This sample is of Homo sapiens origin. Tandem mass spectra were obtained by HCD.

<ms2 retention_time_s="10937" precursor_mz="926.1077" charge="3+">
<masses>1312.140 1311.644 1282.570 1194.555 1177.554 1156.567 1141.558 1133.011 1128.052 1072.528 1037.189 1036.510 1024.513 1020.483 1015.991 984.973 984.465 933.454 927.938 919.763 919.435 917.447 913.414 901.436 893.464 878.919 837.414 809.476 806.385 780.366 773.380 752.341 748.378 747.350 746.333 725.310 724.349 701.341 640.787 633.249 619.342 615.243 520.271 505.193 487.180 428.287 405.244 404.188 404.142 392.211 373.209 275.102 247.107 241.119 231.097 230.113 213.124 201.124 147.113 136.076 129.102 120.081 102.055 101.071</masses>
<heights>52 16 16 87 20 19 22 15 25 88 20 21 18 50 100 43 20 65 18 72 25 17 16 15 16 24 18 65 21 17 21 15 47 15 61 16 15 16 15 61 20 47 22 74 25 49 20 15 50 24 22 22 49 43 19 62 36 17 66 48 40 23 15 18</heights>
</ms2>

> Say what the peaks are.
1015.99	y19++
1072.53	y20++
1194.56	y12
505.19	b4
147.11	y1
933.45	y9
230.11	int. TQ
633.25	b5
746.33	b6
1020.48	y10
404.14	b3
247.11	a2
136.08	Imm-Y
748.38	y7
615.24	b5-H2O
129.10	y1-H2O
487.18	b4-H2O
1128.05	y21-NH3++
878.92	b15++
392.21	y4
520.27	y5
275.10	b2
619.34	y6
1177.55	y12-NH3
231.10	int. ET
101.07	Imm-Q
201.12	y2-NH3
780.37	y15++
913.41	b16-H2O++
901.44	y17++
102.06	Imm-E

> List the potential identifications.
[Gln->pyro-Glu]-QYETQITQIEHEVSSSGQEVQSSAK (confident, 99%)

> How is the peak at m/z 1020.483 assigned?
m/z 1020.483: y10, the last 10 residues (SGQEVQSSAK), charge 1+.

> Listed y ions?
y1, y4, y5, y6, y7, y9, y10, y12, y15, y17, y19 and y20.

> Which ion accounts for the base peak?
mz=1015.991; ion=y19++; description=the last 19 residues (TQIEHEVSSSGQEVQSSAK), charge 2+

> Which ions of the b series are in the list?
b2, b3, b4, b5, b6 and b15.